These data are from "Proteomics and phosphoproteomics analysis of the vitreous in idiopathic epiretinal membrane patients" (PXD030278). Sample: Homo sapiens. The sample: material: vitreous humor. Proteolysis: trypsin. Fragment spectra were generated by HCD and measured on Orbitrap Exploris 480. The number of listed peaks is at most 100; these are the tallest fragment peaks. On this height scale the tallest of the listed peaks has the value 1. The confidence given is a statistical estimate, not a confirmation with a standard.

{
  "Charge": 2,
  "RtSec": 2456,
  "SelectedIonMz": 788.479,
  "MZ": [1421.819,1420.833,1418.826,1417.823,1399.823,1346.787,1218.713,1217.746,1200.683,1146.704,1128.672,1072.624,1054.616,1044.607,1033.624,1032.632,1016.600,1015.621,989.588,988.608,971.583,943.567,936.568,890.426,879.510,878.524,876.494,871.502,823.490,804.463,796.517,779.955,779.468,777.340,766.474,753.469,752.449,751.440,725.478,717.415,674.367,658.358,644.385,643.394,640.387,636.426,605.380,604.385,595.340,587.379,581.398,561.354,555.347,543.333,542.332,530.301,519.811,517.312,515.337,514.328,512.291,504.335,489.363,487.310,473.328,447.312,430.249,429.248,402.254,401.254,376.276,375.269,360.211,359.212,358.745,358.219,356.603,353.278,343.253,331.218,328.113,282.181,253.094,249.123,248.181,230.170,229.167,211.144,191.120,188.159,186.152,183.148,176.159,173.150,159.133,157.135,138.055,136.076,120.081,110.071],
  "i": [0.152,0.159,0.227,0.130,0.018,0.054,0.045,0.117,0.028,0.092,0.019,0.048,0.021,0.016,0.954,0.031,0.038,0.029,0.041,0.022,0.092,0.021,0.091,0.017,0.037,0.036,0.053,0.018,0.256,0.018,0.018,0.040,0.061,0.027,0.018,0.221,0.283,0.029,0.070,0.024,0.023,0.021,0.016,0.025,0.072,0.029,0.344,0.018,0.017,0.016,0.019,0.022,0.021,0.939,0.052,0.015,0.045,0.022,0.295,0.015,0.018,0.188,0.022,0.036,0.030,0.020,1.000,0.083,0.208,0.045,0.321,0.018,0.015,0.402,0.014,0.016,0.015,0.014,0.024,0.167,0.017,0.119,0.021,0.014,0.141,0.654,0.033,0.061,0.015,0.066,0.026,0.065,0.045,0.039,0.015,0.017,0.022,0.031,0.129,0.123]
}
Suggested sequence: (tmt)-EALPLAFTQK(tmt) [very high]
Molecular formula: C68[13C]8H124N14[15N]2O19; Calculated mass: 1574.9438 Da; Matched intensity: 75%; Cleavages seen: 9 of 9; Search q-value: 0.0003; Measured neutral mass: 1574.943 Da; Peptide ends: one end was not made by the enzyme; Stretches of unproven order: none
Peak assignments: Imm-F (120.081); int. LP-28 (183.148); int. LP (211.144); whole tag (230.170); int. FT (249.123); int. ALP (282.181); a1 (331.218); b1 (359.212); y1 (376.276); a2 (402.254); int. PLAF (429.248); b2 (430.249); y2-17 (487.310); y2 (504.335); a3 (515.337); y7^2 (517.312); b3 (543.333); y3 (605.380); b4 (640.387); int. PLAFTQ (658.358); a5 (725.478); y4 (752.449); b5 (753.469); prec-18^2 (779.468); y5 (823.490); y6 (936.568); b7 (971.583); y7-18 (1015.621); y7-17 (1016.600); y7 (1033.624); b8-18 (1054.616); b8 (1072.624); y8 (1146.704); b9 (1200.683); y9 (1217.746)